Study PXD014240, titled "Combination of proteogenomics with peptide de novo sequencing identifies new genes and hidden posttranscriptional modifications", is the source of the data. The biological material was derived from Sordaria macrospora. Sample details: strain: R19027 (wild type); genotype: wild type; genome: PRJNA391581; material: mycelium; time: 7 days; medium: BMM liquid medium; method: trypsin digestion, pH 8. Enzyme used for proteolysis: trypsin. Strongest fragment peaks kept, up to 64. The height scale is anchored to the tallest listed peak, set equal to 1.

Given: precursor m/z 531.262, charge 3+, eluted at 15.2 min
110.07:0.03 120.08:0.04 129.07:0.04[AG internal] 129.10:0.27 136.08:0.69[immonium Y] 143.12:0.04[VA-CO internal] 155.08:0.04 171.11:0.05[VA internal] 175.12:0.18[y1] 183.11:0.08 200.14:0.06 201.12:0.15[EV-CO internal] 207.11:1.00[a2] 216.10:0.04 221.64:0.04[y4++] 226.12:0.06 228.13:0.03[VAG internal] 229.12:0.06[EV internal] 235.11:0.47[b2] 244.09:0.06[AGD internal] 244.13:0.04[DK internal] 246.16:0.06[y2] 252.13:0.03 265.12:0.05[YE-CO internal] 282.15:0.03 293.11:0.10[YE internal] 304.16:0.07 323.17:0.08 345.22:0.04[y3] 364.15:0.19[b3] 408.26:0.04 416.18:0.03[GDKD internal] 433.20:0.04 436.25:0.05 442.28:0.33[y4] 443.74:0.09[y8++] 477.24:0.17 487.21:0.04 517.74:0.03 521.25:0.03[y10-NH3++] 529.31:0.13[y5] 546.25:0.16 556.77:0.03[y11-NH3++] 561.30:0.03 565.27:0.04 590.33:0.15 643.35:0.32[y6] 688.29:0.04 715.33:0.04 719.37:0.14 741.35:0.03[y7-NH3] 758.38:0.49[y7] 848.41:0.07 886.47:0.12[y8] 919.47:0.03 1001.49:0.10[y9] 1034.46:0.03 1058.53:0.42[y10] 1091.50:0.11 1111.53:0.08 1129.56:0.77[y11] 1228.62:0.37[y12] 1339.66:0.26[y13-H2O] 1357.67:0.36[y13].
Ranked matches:
1. AYEVAGDKDNSPVAR, high, 99%
Modified residues: none
Monoisotopic mass: 1590.7638 Da
Intensity explained: 77%
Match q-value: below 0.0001
Source protein: Curved DNA-binding protein (SMACR_01860, A0A8S8ZYR5)
Protein positions: 325-339
Protein's organism: Sordaria macrospora
Neutral mass: 1590.764 Da